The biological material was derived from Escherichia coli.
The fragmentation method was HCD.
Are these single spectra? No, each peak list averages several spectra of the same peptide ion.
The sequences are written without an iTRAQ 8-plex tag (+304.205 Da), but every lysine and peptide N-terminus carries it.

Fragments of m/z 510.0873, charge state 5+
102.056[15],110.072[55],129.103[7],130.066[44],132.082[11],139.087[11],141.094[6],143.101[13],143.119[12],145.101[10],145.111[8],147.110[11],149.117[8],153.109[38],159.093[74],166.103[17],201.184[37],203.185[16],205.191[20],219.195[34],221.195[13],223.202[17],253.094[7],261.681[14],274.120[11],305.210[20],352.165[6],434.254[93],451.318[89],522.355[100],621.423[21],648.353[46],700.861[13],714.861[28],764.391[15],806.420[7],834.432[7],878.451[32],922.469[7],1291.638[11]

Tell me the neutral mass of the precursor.
A neutral mass of 2545.400 Da follows from (m/z − 1.00728) × 5.

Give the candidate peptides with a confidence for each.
{"EVDWTQLDHVIDAVVAK": "near certain"}

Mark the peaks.
imm E (102.056), imm H (110.072), imm W (159.093), internal-DH (253.094), y2++ (261.681), intact tag (305.210), internal-DHV (352.165), b1 (434.254), y1 (451.318), y2 (522.355), y3 (621.423), b3 (648.353), b9++ (714.861), b10++ (764.391), b4 (834.432), b12++ (878.451), b8 (1291.638)

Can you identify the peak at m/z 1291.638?
At m/z 1291.638 the ion is b8, which denotes the first 8 residues (EVDWTQLD), charge 1+.

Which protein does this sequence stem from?
NADH-quinone oxidoreductase subunit G (nuoG, P33602), residues 663 to 679.

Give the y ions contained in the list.
y1, y2 and y3.